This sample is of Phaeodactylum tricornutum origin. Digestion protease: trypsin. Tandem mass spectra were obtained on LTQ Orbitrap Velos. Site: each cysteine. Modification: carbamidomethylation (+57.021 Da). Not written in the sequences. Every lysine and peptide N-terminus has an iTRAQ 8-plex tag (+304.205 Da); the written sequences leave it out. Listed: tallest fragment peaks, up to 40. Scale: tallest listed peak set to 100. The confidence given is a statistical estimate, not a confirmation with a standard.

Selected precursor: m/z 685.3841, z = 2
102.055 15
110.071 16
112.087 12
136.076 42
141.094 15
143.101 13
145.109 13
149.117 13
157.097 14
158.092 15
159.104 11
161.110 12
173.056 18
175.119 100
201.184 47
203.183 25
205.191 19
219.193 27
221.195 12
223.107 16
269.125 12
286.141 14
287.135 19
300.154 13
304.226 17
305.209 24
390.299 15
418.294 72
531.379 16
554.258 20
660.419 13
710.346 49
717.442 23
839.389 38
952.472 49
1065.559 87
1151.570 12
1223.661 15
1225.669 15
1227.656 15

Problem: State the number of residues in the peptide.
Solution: Length: 9 residues.

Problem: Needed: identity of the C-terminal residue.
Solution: That is arginine (R).

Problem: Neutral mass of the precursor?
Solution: 1368.754 Da, where the mass equals 2 times (m/z − 1.00728).

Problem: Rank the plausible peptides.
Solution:
#1 LLEGVSYER (confidence 99%)

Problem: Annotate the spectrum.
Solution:
102.06: immonium E
112.09: immonium R-NH3
136.08: immonium Y
157.10: internal-GV
158.09: y1-NH3
175.12: y1
286.14: internal-EGV
287.14: y2-NH3
300.15: internal-LEG
390.30: a1
418.29: b1
531.38: b2
554.26: y4
660.42: b3
710.35: y6
717.44: b4
839.39: y7
952.47: y8

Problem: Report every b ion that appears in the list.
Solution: b1, b2, b3 and b4.

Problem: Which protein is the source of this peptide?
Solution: Large ribosomal subunit protein uL6 alpha-beta domain-containing protein (PHATRDRAFT_19025, B7FUB2), residues 141 to 149.

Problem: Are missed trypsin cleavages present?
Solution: The peptide contains none.

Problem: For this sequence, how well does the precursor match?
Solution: Since the calculated m/z is 685.3851, the error works out to -1.4 ppm.